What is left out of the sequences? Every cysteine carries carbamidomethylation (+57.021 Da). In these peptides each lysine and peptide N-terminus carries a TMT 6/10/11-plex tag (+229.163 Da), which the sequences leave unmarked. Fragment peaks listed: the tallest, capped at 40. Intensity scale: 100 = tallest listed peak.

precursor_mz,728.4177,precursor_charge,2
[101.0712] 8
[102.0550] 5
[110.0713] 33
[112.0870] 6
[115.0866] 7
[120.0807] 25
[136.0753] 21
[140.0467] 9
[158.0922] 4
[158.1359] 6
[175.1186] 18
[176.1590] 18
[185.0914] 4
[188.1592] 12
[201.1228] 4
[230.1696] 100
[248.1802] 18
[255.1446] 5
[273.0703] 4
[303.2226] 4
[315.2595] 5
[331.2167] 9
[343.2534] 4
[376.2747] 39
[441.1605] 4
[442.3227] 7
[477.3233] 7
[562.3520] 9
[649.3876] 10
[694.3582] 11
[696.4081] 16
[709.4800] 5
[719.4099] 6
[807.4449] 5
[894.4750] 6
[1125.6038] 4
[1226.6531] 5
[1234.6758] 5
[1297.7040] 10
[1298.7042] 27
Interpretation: TFSEISWK (confidence 0.99)
Modified residues: only the fixed ones
Precursor error: +2.3 ppm
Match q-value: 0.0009
Taxon: Nematostella vectensis
Neutral mass: 1454.821 Da
Order not fixed by the main ion series: F2-E4
Interpreted peaks:
102.0550: imm(E)
120.0807: imm(F)
230.1696: whole tag
303.2226: a1+
331.2167: b1+
376.2747: y1+
562.3520: y2+
649.3876: y3+
694.3582: b4+
719.4099: p-H2O++
807.4449: b5+
894.4750: b6+
1125.6038: y7+

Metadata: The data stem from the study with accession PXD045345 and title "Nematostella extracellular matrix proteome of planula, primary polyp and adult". Organism(s): Nematostella vectensis. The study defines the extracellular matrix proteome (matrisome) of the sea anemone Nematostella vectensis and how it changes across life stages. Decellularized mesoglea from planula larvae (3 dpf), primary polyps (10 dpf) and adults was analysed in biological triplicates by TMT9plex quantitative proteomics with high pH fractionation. Sample details: material: decellularized mesoglea (extracellular matrix). Digestion protease: trypsin. Instrument used: Q Exactive.